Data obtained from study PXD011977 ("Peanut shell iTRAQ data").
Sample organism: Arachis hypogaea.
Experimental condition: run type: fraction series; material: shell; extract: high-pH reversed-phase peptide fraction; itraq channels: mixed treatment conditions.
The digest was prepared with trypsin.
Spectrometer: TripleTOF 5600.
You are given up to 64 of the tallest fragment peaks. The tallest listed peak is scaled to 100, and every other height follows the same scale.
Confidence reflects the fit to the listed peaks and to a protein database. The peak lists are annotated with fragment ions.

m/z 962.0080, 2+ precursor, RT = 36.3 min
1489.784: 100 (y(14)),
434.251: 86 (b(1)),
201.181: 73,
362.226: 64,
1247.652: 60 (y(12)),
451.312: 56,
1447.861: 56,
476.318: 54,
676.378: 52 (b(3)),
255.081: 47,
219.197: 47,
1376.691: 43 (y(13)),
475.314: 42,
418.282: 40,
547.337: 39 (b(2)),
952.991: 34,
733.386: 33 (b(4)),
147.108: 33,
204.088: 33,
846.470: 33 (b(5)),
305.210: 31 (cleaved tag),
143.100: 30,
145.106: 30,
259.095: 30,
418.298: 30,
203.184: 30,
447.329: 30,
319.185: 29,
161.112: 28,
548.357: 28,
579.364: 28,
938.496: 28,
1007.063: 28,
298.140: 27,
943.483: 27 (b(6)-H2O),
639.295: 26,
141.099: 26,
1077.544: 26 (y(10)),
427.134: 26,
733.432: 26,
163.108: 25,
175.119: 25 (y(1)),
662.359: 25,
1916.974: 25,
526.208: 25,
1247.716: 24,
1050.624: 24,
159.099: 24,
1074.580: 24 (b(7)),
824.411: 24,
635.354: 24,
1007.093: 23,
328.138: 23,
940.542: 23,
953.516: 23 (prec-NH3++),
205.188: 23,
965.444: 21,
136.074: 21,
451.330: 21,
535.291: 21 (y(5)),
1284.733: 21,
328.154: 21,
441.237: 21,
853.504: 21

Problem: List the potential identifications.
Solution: [+304.2054]-ELEGIDLSNIVSSSR
Confidence in the match: 99%

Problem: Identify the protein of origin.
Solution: DEK-C domain-containing protein (Ahy_B10g103671, A0A444X460), residues 417 to 431; number of other genes with the same peptide: 1.

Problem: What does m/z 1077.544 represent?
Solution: That's y(10) at m/z 1077.544, in other words the last 10 residues (DLSNIVSSSR), charge 1+.

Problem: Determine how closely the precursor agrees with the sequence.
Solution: Theoretical m/z = 962.0204, thus error = -12.9 ppm.

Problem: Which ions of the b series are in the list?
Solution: b1, b2, b3, b4, b5 and b7.